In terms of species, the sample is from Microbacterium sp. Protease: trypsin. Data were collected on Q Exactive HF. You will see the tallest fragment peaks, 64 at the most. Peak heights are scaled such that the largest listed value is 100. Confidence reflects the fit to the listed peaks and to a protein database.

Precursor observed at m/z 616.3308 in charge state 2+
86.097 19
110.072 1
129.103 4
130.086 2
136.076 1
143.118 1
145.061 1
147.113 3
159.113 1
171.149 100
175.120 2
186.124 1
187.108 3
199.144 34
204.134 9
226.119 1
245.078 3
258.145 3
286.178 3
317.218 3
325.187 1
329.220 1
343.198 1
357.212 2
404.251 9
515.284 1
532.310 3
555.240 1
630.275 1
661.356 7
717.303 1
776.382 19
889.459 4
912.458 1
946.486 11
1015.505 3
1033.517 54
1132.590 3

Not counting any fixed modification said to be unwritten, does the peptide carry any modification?
Nope.

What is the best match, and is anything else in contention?
VVSGIDEQSLGK
Estimated confidence: 0.99

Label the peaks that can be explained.
y1 147.113
y2 204.134
y3 317.218
y4 404.251
y5 532.310
y6 661.356
y7 776.382
y8 889.459
y9 946.486
y10 1033.517
y11 1132.590
b2 199.144
b3 286.178
b4 343.198
y1-18 129.103
y1-17 130.086
y2-18 186.124
y2-17 187.108
y5-17 515.284
y10-18 1015.505
b4-18 325.187
a2 171.149
internal SG 145.061
internal DE 245.078
internal SGI 258.145
internal VSGI 357.212
imm L/I 86.097